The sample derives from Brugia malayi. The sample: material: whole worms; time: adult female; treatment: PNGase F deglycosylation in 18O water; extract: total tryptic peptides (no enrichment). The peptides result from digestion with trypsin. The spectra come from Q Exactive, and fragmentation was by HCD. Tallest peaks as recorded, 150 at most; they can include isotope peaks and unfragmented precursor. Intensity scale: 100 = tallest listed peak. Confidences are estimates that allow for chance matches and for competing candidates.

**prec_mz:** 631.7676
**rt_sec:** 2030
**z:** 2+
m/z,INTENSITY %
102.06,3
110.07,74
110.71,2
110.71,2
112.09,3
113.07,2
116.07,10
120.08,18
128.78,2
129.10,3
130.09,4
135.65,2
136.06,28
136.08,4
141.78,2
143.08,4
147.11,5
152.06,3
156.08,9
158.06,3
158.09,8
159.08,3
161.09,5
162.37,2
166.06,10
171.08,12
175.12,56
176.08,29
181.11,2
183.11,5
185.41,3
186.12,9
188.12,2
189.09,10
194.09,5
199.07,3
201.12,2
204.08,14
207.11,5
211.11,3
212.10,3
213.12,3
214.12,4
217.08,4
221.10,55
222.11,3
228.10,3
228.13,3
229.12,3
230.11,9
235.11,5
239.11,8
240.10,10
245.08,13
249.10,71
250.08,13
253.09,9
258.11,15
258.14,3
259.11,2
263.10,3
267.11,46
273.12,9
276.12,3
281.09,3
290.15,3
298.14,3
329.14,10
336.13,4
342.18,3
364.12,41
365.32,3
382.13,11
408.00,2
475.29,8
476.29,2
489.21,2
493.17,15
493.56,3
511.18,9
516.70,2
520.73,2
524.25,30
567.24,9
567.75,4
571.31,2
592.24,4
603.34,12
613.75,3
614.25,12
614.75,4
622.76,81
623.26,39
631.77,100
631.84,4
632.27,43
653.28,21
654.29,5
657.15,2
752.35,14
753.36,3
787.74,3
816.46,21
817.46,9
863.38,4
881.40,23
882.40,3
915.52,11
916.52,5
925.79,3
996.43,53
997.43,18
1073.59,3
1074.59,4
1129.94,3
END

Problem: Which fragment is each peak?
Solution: y1 +R at 175.12, y2 +D at 290.15, y4 +SF at 524.25, y5 +E at 653.28, y6 +V at 752.35, y7 +E at 881.40, y8 +D at 996.43, y9++ +H at 567.24, b2 +EH at 267.11, b3 +D at 382.13, b4 +E at 511.18, y1-NH3 at 158.09, y2-NH3 at 273.12, y7-H2O at 863.38, b2-H2O at 249.10, b3-H2O at 364.12, b4-H2O at 493.17, b5-H2O at 592.24, a1 at 102.06, a2 at 239.11, prec-H2O++ at 622.76, prec++ at 631.77, internal ES-CO at 189.09, internal ES-H2O at 199.07, internal EV-CO at 201.12, internal SF-CO at 207.11, internal EV-H2O at 211.11, internal ES at 217.08, internal EV at 229.12, internal SF at 235.11, internal DE at 245.08, internal HD at 253.09, internal FD at 263.10, imm(H) at 110.07, imm(R-NH3) at 112.09, imm(F) at 120.08, y9++ isotope at 567.75, prec-H2O++ isotope at 623.26, prec++ isotope at 632.27, y5 isotope at 654.29, y6 isotope at 753.36, y7 isotope at 882.40, y8 isotope at 997.43

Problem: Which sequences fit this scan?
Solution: EHDEVESFDR
Estimated probability: 0.99

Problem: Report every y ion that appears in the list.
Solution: y1, y2, y4, y5, y6, y7, y8 and y9.